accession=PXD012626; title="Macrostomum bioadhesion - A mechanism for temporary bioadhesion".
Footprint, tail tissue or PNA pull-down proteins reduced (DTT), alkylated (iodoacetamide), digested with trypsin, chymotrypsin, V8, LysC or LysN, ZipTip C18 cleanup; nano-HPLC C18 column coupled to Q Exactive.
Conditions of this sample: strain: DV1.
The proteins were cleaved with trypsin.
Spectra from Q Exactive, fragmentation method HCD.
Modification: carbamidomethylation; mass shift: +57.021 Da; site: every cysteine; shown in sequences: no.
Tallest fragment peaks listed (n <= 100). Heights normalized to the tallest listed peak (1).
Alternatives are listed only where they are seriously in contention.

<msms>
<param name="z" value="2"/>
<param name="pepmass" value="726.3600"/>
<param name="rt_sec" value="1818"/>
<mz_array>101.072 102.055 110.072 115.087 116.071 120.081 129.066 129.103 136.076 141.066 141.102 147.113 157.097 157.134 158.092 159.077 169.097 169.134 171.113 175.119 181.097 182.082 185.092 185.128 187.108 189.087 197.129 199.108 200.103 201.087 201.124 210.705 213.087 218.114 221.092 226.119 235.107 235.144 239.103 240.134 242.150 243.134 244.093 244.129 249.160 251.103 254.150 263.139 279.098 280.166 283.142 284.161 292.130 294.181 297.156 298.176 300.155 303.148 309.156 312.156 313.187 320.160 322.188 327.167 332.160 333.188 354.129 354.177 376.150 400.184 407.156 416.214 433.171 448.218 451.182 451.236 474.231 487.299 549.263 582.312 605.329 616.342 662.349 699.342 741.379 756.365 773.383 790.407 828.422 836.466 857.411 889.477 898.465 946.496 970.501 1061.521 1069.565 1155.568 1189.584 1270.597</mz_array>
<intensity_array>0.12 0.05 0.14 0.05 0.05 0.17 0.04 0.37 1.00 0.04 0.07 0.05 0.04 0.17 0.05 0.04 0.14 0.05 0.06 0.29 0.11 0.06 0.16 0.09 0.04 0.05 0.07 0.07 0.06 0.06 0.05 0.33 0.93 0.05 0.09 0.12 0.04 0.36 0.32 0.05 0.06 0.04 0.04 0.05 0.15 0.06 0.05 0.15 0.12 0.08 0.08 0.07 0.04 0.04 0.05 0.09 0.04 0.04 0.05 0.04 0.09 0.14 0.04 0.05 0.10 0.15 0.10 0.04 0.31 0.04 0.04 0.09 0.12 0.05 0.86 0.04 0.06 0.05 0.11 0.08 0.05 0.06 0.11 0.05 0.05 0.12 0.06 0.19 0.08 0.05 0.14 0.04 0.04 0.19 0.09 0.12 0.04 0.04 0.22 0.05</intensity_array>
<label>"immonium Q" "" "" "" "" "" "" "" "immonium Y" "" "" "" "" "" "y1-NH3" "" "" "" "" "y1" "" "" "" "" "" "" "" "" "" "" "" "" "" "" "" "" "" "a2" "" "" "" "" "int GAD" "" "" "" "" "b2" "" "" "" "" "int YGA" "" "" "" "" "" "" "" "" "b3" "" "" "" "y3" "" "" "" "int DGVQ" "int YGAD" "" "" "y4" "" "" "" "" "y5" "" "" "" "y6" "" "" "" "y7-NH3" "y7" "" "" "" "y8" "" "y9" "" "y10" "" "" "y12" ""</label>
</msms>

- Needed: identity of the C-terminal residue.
  It is arginine (R).

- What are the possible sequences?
  VYGADGVQLTDSAR
Est. probability: 0.99
Other candidates: none found

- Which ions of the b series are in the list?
  b2 and b3.

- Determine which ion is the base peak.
  That peak, m/z 136.076, is immonium Y: the immonium ion of tyrosine.

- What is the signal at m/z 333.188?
  The peak at m/z 333.188 is y3: the last 3 residues (SAR), charge 1+.